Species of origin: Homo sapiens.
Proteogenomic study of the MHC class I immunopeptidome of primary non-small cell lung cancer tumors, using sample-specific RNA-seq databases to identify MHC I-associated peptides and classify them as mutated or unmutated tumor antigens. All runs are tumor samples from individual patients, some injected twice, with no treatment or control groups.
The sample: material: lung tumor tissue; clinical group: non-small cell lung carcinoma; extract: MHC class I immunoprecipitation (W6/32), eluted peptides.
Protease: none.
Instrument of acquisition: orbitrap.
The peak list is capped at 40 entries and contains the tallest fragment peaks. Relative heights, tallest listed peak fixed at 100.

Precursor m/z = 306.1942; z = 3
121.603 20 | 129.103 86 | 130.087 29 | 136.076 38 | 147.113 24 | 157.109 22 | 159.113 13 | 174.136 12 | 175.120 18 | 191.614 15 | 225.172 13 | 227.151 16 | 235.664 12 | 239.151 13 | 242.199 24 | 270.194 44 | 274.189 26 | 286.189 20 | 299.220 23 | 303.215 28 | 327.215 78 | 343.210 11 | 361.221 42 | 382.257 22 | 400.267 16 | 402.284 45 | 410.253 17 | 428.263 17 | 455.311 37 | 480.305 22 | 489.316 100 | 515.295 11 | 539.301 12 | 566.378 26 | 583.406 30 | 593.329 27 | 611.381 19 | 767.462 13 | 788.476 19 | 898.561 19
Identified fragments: y1-H2O at 129.103, y1-NH3 at 130.087, y1 at 147.113, a2 at 242.199, b2 at 270.194, y2-NH3 at 286.189, a3 at 299.220, y2 at 303.215, b3 at 327.215, internal SVR at 343.210, a4 at 400.267, y3 at 402.284, b4-H2O at 410.253, b4 at 428.263, y4 at 489.316, b5 at 515.295
Best hit: RLGTSVRK
Confidence: 99%
Formula: C38H73N15O11
Calculated mass: 915.5614 Da
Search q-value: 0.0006
Organism: Homo sapiens
Residues whose order the peaks leave open: R1-L2